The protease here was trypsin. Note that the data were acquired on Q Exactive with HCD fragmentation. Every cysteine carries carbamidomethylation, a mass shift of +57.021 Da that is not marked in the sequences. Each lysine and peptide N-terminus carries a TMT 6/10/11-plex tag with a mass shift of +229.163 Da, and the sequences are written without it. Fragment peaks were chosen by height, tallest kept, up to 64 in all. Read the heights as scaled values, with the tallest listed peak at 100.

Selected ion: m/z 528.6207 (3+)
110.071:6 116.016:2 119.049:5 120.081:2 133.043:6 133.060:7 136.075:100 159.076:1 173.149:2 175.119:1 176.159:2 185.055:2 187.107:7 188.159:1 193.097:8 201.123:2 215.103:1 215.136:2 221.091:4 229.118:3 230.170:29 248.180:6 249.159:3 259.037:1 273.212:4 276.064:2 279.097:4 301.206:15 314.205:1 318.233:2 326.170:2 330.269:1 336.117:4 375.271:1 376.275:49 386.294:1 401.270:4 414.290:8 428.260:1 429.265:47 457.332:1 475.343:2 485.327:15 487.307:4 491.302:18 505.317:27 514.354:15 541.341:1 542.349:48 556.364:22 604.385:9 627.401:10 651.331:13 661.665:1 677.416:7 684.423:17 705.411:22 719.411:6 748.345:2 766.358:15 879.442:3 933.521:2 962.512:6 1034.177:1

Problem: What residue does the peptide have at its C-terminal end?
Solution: K = lysine.

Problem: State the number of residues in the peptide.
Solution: 9 residues.

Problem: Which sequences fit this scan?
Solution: AQLYIDCDK, confident, 99%

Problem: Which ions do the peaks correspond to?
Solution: 133.043 is imm(C(cam)), 136.075 is imm(Y), 201.123 is ID-CO internal, 229.118 is ID internal, 230.170 is intact tag, 273.212 is a1, 276.064 is DC internal, 301.206 is b1, 326.170 is y3^2+, 376.275 is y1, 401.270 is a2, 429.265 is b2, 491.302 is y2, 514.354 is a3, 542.349 is b3, 651.331 is y3, 677.416 is a4, 705.411 is b4, 748.345 is y4-H2O, 766.358 is y4, 879.442 is y5, 933.521 is b6

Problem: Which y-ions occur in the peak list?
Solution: y1, y2, y3, y4 and y5.

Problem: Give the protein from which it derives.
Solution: Thrombospondin-1 (Thbs1, P35441), residues 165 to 173.

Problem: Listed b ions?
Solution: b1, b2, b3, b4 and b6.